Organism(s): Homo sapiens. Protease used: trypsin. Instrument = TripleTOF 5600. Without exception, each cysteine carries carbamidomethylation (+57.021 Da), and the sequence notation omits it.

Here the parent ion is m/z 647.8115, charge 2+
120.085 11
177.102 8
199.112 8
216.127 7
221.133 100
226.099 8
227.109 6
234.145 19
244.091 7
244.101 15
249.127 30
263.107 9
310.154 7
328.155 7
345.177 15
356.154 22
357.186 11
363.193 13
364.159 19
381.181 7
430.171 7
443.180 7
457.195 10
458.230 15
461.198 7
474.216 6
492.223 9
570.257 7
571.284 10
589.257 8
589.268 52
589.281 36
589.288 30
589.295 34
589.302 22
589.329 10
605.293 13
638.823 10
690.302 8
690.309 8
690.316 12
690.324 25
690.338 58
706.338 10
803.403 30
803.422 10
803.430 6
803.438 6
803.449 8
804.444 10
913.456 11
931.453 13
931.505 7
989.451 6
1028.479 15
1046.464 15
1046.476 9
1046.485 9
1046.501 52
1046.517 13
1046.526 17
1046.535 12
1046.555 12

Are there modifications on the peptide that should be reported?
No.

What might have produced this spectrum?
* TFDQLTPEESK (99%)

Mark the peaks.
234.145 y2, 363.193 y3, 492.223 y4, 589.281 y5, 690.324 y6, 803.422 y7, 1046.501 y9, 249.127 b2, 605.293 b5, 706.338 b6, 803.403 b7, 345.177 y3-H2O, 474.216 y4-H2O, 913.456 y8-H2O, 1028.479 y9-H2O, 443.180 internal PEES, 457.195 internal TPEE